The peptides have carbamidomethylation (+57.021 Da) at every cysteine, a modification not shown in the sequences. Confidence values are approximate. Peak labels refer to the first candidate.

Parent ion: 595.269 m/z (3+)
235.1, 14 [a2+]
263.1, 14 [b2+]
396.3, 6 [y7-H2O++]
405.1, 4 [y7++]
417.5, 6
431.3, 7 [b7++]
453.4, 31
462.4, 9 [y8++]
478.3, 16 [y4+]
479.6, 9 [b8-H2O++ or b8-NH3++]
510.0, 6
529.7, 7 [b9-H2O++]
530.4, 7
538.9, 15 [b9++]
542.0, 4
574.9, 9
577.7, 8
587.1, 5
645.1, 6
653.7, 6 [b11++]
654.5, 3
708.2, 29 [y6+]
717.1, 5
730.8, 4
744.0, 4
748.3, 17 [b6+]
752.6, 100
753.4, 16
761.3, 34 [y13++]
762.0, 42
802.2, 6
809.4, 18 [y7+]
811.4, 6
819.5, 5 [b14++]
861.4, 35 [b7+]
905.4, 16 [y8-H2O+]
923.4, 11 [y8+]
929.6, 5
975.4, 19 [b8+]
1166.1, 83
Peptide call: YVAREELNTDDGNCK
Posterior probability: 99%
Modified residues: only the fixed ones | Calculated monoisotopic mass: 1782.7843 Da | Explained intensity: 45% | Bond coverage: 7 of 14 | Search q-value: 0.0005 | From protein: Single domain-containing protein (NPIL_338801, A0A8X6MU17) | Residues: 20-34 | Organism: Nephila pilipes | Stretches of unproven order: Y1-V2, A3-E6, G12-C14

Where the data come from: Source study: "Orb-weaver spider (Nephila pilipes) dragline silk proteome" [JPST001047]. The material is from Nephila pilipes. Sample conditions: material: dragline silk. Digestion protease: trypsin. MS used: LTQ Orbitrap. Fragment m/z values are accurate only to about 0.5.